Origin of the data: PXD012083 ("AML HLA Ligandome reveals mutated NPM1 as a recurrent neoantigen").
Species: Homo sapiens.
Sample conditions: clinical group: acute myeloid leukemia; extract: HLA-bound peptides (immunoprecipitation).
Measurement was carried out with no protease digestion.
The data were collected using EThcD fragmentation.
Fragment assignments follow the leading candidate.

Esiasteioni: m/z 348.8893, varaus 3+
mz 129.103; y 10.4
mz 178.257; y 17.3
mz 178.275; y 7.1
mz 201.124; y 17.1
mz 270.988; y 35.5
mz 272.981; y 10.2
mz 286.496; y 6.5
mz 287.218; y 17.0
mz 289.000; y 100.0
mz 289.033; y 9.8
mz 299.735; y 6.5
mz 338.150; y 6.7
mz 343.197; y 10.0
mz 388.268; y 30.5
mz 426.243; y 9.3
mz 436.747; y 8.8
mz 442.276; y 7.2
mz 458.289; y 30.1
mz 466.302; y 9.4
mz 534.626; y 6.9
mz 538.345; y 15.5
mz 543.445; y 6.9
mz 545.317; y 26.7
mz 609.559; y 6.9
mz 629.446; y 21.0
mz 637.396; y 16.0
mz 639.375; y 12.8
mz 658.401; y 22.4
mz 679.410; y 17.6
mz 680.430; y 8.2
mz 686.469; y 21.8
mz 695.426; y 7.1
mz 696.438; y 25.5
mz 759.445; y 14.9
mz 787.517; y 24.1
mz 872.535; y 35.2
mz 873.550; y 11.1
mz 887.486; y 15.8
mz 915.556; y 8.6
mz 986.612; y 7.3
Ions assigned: y1-H2O at 129.10; c2 at 287.22; c3 at 388.27; c8^2 at 458.29; z5 at 545.32; c5 at 629.45; z6 at 658.40; c6 at 686.47; z7 at 759.45; c7 at 787.52; z8 at 872.54
Peptide candidates:
1. RLTLKGTQK - high, 99%
Modifications: none
Molecular formula: C45H85N15O13
Calculated mass: 1043.6451 Da
Error: +0.9 ppm
Share of listed intensity explained: 37%
Protein's organism: Homo sapiens
Neutral mass: 1043.646 Da